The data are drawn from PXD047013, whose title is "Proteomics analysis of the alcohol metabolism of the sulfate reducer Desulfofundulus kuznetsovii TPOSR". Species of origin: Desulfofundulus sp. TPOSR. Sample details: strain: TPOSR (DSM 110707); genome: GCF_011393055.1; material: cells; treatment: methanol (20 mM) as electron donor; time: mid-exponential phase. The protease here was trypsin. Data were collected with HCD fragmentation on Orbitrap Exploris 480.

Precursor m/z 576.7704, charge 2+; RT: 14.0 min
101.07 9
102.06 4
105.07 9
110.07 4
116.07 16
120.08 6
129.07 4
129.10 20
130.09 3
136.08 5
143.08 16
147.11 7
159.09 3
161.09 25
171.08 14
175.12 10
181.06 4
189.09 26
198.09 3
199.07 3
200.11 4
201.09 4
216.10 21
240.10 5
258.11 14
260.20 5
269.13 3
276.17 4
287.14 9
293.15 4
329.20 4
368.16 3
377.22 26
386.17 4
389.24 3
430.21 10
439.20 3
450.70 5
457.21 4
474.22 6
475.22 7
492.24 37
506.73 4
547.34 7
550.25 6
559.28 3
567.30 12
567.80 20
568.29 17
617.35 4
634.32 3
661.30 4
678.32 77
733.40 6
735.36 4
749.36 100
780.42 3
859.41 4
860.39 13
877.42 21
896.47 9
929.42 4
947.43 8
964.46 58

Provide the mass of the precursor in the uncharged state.
Mass (neutral) 1151.526 Da, computed as (m/z − 1.00728) × 2.

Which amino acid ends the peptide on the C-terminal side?
R = arginine.

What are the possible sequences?
STSQAWDTTR
Probability: 99%

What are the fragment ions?
101.07 is Imm-Q, 159.09 is Imm-W, 161.09 is a2, 171.08 is b2-H2O, 175.12 is y1, 189.09 is b2, 198.09 is int. SQ-H2O, 200.11 is int. QA, 216.10 is int. SQ, 258.11 is b3-H2O, 269.13 is int. SQA-H2O, 276.17 is y2, 287.14 is int. SQA, 377.22 is y3, 386.17 is b4-H2O, 430.21 is y7-H2O++, 457.21 is b5-H2O, 474.22 is y8-NH3++, 475.22 is b5, 492.24 is y4, 661.30 is b6, 678.32 is y5, 749.36 is y6, 859.41 is y7-H2O, 860.39 is y7-NH3, 877.42 is y7, 947.43 is y8-NH3, 964.46 is y8

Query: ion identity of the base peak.
You are looking at y6 at m/z 749.36, which corresponds to the last 6 residues (AWDTTR), charge 1+.